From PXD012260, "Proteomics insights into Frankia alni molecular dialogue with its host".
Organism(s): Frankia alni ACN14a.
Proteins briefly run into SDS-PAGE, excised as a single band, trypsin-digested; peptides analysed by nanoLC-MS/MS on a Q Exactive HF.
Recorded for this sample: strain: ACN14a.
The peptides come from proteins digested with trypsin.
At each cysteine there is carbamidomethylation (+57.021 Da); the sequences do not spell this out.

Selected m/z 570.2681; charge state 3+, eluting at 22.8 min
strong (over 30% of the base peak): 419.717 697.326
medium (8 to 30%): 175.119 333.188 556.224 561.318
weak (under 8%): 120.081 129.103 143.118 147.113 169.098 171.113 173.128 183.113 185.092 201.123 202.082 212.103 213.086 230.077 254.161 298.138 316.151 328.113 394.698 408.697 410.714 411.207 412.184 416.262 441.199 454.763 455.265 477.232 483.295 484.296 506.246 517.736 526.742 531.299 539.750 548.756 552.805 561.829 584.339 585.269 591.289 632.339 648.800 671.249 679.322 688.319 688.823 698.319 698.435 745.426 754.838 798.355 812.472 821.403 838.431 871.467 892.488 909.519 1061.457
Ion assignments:
y_1 +R	175.12
y_3 +TG	333.19
y_5 +HD	585.27
y_7 +PR	838.43
y_7²⁺	419.72
y_8²⁺ +D	477.23
y_10²⁺ +LD	591.29
y_11²⁺ +D	648.80
y_12²⁺ +P	697.33
y_13²⁺ +D	754.84
y_14²⁺ +S	798.36
b_2 +LS	201.12
b_3 +D	316.15
y_7-NH3	821.40
y_7-H2O²⁺	410.71
y_7-NH3²⁺	411.21
y_12-H2O²⁺	688.32
b_2-H2O	183.11
b_3-H2O	298.14
a_2	173.13
DP-CO internal	185.09
DP internal	213.09
PR internal	254.16
DPD internal	328.11
DPDL internal	441.20
DPRH internal	506.25
PDLDD internal	556.22
y_12-H2O²⁺ 13C	688.82
Potential peptides:
  LSDPDLDDPRHDTGR | 0.99
Mods: none; Molecular formula: C69H109N23O28; Theoretical neutral mass: 1707.7812 Da; Precursor mass error: +0.7 ppm; Explained intensity: 68%; Bond coverage: 10 of 14; Protein match: FHA domain-containing protein (FRAAL6520, Q0RBP1); Location: 346-360